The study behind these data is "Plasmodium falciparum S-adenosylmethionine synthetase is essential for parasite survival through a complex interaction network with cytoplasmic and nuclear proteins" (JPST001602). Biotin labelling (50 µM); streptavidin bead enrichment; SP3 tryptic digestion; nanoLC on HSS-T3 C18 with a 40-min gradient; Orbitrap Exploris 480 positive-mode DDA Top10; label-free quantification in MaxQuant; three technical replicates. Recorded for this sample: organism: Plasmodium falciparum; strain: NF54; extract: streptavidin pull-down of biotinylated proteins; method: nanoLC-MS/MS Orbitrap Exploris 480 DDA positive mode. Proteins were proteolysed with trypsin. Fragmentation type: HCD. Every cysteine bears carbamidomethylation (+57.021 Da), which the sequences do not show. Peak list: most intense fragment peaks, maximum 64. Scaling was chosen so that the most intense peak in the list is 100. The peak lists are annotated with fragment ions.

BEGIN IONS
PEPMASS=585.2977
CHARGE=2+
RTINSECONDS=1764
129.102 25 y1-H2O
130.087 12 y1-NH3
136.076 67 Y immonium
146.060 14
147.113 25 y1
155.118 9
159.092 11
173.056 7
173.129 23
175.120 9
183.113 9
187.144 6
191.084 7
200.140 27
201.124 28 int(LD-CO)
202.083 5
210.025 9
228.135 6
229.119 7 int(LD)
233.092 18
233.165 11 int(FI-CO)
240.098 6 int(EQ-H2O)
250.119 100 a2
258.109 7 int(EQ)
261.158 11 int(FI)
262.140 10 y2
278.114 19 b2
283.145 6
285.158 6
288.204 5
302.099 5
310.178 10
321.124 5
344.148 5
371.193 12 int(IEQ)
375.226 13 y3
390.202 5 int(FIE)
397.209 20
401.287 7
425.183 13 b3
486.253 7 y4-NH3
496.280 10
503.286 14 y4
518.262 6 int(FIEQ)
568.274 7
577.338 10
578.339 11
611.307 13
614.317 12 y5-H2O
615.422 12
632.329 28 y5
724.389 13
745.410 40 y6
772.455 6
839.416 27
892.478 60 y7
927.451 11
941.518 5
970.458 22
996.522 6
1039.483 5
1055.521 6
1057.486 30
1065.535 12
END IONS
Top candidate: NYFIEQLDK
Match probability: 0.99
Runners-up: none
Modifications: none | Matched intensity: 55% | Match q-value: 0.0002 | Measured neutral mass: 1168.581 Da